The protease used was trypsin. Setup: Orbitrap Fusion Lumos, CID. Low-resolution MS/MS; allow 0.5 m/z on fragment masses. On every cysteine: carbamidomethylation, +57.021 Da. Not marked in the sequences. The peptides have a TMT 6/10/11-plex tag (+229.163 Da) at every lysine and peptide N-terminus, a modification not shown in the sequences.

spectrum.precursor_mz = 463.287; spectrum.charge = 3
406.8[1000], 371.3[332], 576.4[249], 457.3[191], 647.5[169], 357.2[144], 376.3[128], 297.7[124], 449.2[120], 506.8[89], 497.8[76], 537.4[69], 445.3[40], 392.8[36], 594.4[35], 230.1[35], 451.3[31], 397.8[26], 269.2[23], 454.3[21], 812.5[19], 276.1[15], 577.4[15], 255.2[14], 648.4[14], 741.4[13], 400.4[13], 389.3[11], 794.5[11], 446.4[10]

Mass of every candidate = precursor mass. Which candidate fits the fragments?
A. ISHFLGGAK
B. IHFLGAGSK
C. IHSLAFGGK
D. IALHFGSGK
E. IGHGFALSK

Best fit: E
Matching the b and y ions to the spectrum gives 3 for A, 4 for B, 3 for C, 3 for D and 15 for E.

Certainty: very strong
Fragment assignments:
- b(6)²⁺, 406.8
- b(5)²⁺, 371.3
- y(3), 576.4
- precursor-H2O³⁺, 457.3
- y(4), 647.5
- y(1), 376.3
- b(4)²⁺, 297.7
- b(8)²⁺, 506.8
- b(8)-H2O²⁺, 497.8
- b(3), 537.4
- y(2)-H2O, 445.3
- b(4), 594.4
- b(3)²⁺, 269.2
- b(7)-H2O²⁺, 454.3
- b(6), 812.5
- y(3) 13C, 577.4
- y(4) 13C, 648.4
- b(2), 400.4
- y(2)-H2O 13C, 446.4